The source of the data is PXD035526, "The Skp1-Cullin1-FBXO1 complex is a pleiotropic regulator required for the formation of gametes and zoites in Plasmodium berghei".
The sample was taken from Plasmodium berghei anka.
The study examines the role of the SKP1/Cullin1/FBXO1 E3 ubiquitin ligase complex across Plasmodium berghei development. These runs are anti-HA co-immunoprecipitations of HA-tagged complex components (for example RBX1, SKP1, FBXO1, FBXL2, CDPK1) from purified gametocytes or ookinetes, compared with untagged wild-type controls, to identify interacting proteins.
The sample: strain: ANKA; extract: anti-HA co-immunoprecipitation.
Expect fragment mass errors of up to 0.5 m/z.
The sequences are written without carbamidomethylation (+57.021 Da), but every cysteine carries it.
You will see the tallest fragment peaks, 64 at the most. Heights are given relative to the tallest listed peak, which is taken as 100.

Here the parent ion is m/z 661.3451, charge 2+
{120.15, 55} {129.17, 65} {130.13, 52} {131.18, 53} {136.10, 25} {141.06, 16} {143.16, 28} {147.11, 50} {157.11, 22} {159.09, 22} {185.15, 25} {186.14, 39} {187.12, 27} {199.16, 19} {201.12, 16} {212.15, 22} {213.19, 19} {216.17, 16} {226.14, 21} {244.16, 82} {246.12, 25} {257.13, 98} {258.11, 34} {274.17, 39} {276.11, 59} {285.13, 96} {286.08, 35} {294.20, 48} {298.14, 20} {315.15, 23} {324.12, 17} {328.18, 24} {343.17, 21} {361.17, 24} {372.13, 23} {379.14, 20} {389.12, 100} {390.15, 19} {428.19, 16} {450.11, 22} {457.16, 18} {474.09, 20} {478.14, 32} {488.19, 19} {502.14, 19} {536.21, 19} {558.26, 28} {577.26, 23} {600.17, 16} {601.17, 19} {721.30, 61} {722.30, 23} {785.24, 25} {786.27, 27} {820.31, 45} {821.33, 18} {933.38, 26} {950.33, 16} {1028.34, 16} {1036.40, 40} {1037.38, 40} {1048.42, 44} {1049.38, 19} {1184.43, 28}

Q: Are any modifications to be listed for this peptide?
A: No, none to report.

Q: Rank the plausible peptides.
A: ICDIVYTNVPK, probability 0.99

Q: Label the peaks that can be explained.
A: 389.12 b3 | 244.16 y2 | 721.30 y6 | 147.11 y1 | 820.31 y7 | 1048.42 y9 | 274.17 b2 | 558.26 y5 | 933.38 y8 | 136.10 immonium Y | 246.12 a2 | 361.17 a3 or y6++ | 722.30 y6 M+1 | 343.17 y3 | 226.14 y2-H2O | 474.09 a4 | 390.15 b3 M+1 | 502.14 b4 | 1049.38 y9 M+1 | 601.17 b5 | 457.16 y4 | 821.33 y7 M+1

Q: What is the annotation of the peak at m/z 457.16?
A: m/z 457.16 represents y4, namely the last 4 residues (NVPK), charge 1+.